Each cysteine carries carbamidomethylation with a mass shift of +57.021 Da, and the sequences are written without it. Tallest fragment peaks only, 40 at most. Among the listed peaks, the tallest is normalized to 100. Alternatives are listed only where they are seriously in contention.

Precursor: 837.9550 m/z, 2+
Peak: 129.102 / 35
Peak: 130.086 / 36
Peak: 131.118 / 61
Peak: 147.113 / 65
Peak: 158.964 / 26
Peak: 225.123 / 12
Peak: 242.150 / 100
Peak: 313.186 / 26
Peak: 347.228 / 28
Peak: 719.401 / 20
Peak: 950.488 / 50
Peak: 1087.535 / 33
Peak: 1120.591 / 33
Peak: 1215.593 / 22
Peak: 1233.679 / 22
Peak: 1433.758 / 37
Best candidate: LQAELGIPQDQISIK + a sodium ion in place of a proton (+21.982 Da) (site open), probability 90%
Observed mass: 1673.895 Da
Marked peaks: 147.113 is y1, 347.228 is y3, 950.488 is y8, 1120.591 is y10, 1233.679 is y11, 1433.758 is y13, 242.150 is b2, 313.186 is b3, 1087.535 is b10, 1215.593 is b11, 129.102 is y1-H2O, 130.086 is y1-NH3, 225.123 is b2-NH3

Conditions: The sample is from Rattus norvegicus. Recorded for this sample: method: nanoLC-MS/MS, data-dependent acquisition, label-free. Cleaved with trypsin.